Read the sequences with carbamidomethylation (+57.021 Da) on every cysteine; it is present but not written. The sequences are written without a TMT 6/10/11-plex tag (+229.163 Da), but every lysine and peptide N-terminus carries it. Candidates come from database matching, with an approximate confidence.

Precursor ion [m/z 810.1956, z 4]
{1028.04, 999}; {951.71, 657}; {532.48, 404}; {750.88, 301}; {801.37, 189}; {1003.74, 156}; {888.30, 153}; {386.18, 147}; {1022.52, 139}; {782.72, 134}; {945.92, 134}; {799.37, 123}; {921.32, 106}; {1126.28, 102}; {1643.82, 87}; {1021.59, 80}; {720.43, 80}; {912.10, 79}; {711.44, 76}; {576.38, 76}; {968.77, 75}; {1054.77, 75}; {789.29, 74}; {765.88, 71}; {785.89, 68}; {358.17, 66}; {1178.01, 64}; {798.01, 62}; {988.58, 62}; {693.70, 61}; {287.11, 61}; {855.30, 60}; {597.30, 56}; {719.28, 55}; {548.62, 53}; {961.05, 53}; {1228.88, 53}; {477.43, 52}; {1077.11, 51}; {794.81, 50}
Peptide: GVPNNATSCTALLDRNNNYKVTK
Chance of being right: 99%
Other possibilities: none close
PTMs: only the fixed ones
Calculated monoisotopic mass: 3236.7544 Da
Matched intensity: 44%
Backbone bonds with an ion: 12 of 22
Protein: Protein HIR2 (HIR2, P32480)
Taxon: Saccharomyces cerevisiae
Precursor neutral mass: 3236.753 Da
Order taken from the database: P3-N4, S8-C9, T10-A11, L13-D14, R15-K20, T22-K23
Fragment ions: 287.11 -> b1, 386.18 -> b2, 477.43 -> y2, 576.38 -> y3, 597.30 -> b4, 711.44 -> b5, 750.88 -> y15-H2O+++, 785.89 -> y16+++, 798.01 -> y9++, 888.30 -> b20+++, 912.10 -> y11++, 921.32 -> b21+++, 945.92 -> y21-NH3+++ or y21-H2O+++, 951.71 -> y21+++, 968.77 -> y12++, 1054.77 -> y14++, 1178.01 -> y16++, 1228.88 -> y17++, 1643.82 -> b14

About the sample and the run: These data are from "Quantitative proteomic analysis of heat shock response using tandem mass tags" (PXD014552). Sample species: Saccharomyces cerevisiae. Reduction (TCEP), alkylation (iodoacetamide), chloroform-methanol cleanup, trypsin digestion, Sep-Pak desalting, TMT 2-plex labelling, basic-pH C18 fractionation into super-fractions, nano-LC C18 on Orbitrap Fusion/Lumos with CID MS2 ion trap and SPS-HCD MS3 (multinotch). Sample details: run type: fraction series; method: TMT 2-plex, multinotch SPS-MS3, Orbitrap Fusion; fraction: super-fraction 11. Fragment m/z values are accurate only to about 0.5.